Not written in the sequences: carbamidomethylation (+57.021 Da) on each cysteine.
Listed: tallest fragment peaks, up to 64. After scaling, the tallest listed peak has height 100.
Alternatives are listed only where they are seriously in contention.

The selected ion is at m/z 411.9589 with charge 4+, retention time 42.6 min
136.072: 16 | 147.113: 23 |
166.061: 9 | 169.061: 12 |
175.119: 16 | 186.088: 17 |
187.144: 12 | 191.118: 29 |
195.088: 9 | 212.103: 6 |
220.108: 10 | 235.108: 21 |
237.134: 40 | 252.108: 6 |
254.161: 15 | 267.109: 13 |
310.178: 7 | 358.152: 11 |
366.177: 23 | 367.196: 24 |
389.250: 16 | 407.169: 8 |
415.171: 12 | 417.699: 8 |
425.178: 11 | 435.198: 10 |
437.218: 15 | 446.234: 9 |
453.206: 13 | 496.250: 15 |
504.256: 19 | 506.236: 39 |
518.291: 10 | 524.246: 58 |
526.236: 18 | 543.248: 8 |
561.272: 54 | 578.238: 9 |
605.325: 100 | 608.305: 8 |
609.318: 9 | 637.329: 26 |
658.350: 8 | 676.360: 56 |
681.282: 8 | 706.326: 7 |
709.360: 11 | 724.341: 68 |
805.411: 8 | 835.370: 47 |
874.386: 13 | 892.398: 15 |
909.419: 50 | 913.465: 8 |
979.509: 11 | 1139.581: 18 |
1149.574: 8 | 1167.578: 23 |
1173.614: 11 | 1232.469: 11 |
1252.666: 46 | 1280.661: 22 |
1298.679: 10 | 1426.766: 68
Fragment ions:
147.113,y1
310.178,y2
367.196,y3
504.256,y4
561.272,y5
724.341,y6
909.419,y8
237.134,b2
366.177,b3
453.206,b4
524.246,b5
637.329,b6
835.370,y7-NH3
892.398,y8-NH3
435.198,b4-H2O
506.236,b5-H2O
496.250,a5
252.108,internal-GHG
358.152,internal-YGH
415.171,internal-YGHG
425.178,internal-HESA
Ranking:
  VHESAIVGQYGHGYK	0.99
Modified residues: none | Elemental formula: C74H109N21O22 | Calculated mass: 1643.8056 Da | Precursor mass error: +0.5 ppm | Intensity explained: 43% | Protein: Short/branched chain specific acyl-CoA dehydrogenase, mitochondrial (g.31099, A0A1B6H1P6) | Position in protein: 264-278 | Order taken from the database: V1-H2, G8-Q9

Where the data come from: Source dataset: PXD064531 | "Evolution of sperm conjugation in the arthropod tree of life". Proteins were subjected to digestion with trypsin. Data were collected on Orbitrap Fusion Lumos.